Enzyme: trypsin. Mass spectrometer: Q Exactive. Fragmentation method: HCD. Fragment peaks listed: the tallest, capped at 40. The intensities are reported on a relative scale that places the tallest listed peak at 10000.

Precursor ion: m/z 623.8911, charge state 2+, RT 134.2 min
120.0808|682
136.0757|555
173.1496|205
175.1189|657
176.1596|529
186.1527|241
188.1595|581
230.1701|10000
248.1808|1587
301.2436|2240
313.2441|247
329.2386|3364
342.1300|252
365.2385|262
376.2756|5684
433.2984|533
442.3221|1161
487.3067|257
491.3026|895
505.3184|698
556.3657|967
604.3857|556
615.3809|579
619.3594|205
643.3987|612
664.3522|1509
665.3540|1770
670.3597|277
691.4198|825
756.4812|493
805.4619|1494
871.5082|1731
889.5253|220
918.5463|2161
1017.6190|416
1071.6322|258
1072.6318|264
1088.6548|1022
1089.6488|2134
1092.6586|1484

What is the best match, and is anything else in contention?
(tmt)-VLNSLDK(tmt) - near certain, 99%

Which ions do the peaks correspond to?
m/z 376.28: y1
m/z 491.30: y2
m/z 604.39: y3
m/z 691.42: y4
m/z 805.46: y5
m/z 918.55: y6
m/z 329.24: b1
m/z 442.32: b2
m/z 556.37: b3
m/z 643.40: b4
m/z 756.48: b5
m/z 871.51: b6
m/z 301.24: a1
m/z 615.38: precursor-NH3++
m/z 230.17: tag ion

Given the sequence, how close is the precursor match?
Error in ppm: -1.8 (calculated m/z 623.8922).

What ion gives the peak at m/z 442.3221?
The identity of the m/z 442.3221 peak is b2: the first 2 residues (VL), charge 1+.

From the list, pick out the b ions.
b1, b2, b3, b4, b5 and b6.

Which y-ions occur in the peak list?
y1, y2, y3, y4, y5 and y6.